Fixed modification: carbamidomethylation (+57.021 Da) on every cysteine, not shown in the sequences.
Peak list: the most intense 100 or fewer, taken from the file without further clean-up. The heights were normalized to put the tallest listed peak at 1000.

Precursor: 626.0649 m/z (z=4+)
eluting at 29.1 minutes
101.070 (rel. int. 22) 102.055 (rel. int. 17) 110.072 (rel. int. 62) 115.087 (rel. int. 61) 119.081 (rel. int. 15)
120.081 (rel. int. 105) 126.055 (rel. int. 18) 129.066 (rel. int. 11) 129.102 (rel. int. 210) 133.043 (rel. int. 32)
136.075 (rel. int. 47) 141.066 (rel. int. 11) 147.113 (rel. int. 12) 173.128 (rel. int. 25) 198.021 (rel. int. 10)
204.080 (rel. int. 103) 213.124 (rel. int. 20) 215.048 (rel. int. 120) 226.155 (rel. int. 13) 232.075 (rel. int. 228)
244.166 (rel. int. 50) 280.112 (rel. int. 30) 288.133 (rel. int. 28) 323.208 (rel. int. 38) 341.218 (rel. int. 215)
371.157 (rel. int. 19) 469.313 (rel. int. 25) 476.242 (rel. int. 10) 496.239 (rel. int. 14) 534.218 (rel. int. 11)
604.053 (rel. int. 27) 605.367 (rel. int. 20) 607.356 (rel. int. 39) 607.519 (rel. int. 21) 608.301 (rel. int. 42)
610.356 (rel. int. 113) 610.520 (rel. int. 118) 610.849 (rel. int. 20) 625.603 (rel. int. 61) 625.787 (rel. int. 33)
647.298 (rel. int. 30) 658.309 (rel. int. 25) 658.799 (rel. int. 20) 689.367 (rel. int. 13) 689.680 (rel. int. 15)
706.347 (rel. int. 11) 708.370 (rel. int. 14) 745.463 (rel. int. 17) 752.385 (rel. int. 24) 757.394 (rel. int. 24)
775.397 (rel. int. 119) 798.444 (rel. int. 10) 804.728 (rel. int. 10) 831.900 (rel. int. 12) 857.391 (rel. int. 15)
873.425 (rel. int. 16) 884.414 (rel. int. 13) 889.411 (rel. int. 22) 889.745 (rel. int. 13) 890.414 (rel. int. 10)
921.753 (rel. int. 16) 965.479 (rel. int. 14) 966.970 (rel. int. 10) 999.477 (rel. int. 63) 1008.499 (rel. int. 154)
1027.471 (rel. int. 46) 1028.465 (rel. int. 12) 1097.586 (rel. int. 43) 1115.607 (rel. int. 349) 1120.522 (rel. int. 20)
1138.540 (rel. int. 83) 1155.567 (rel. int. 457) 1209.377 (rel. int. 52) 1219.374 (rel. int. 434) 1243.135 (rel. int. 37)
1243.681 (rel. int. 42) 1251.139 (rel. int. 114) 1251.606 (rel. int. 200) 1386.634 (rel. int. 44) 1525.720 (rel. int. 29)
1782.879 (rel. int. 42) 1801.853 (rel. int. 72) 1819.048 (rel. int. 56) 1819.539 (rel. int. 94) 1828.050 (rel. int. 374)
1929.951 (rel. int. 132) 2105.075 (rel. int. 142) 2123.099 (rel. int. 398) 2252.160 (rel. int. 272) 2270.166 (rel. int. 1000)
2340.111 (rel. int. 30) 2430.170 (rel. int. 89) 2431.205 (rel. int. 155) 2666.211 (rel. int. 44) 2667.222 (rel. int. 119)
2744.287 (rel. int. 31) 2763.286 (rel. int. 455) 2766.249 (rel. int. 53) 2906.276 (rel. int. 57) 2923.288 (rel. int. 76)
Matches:
1. ACFGTQREGNHKPGTDYLKPPK 0.99
Formula: C109H169N33O33S
Calculated mass: 2500.2281 Da
Precursor mass error: +0.9 ppm
Explained intensity: 42%
Bonds covered: 10 of 21
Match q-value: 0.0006
Protein match: Arginase-1 (Arg1, Q61176)
Position in protein: 302-323
Organism: Mus musculus
Neutral mass: 2500.230 Da
Residues the ladder does not order: T5-K12, P13-D16, Y17-L18
Fragment annotation: 101.070 (Imm-Q) | 102.055 (Imm-E) | 110.072 (Imm-H) | 120.081 (Imm-F) | 129.102 (y1-18) | 133.043 (Imm-C(cam)) | 136.075 (Imm-Y) | 147.113 (y1) | 204.080 (a2) | 226.155 (y2-18) | 232.075 (b2) | 244.166 (y2) | 323.208 (y3-18) | 341.218 (y3) | 371.157 (internal PGTD) | 469.313 (y4) | 534.218 (internal PGTDY) | 608.301 (y21^4) | 647.298 (internal PGTDYL) | 689.367 (y18^3) | 708.370 (y19^3) | 745.463 (y6) | 757.394 (y20^3) | 1115.607 (y10) | 1386.634 (b12) | 2105.075 (y19-18) | 2123.099 (y19) | 2252.160 (y20-18) | 2270.166 (y20)

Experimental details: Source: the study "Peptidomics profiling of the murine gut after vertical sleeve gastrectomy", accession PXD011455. The sample under study is from Mus musculus. Experimental condition: extract: 80% acetonitrile supernatant, HLB solid phase extraction, reduced and alkylated peptides. Note that the peptides were measured with no protease digestion. Data were collected on Q Exactive.